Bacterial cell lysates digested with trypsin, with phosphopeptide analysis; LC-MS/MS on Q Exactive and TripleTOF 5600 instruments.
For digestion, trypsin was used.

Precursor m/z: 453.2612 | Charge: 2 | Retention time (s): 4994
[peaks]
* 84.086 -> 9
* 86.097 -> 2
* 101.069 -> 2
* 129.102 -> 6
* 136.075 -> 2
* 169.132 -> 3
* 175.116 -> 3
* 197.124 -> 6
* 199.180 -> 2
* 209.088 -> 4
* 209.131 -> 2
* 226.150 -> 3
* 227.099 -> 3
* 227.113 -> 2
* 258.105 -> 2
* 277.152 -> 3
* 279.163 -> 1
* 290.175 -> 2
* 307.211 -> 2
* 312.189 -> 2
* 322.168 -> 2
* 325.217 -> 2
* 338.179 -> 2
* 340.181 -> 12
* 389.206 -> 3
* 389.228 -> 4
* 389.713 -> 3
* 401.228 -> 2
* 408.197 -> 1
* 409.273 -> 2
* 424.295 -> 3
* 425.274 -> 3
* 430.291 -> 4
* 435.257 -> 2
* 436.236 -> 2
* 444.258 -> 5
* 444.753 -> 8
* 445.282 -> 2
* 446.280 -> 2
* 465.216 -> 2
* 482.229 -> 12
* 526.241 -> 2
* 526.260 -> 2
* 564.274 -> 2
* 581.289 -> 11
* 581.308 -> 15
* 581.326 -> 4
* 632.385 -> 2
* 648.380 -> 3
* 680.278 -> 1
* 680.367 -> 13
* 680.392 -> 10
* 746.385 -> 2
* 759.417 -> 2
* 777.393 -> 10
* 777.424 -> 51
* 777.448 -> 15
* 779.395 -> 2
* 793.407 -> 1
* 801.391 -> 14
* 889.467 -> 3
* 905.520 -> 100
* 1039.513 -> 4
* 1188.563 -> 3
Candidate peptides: {"KPVVGSYR": 0.99}
PTMs: none | Matched intensity: 32% | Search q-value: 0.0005 | Precursor neutral mass: 904.508 Da
Identified fragments:
* 175.116 = y1+
* 338.179 = y2+
* 482.229 = y4+
* 581.308 = y5+
* 680.367 = y6+
* 777.424 = y7+
* 389.206 = y7++
* 226.150 = b2+
* 325.217 = b3+
* 424.295 = b4+
* 465.216 = y4-NH3+
* 564.274 = y5-NH3+
* 759.417 = y7-H2O+
* 209.131 = b2-NH3+
* 307.211 = b3-H2O+
* 444.258 = precursor-H2O++
* 444.753 = precursor-NH3++
* 136.075 = Imm-Y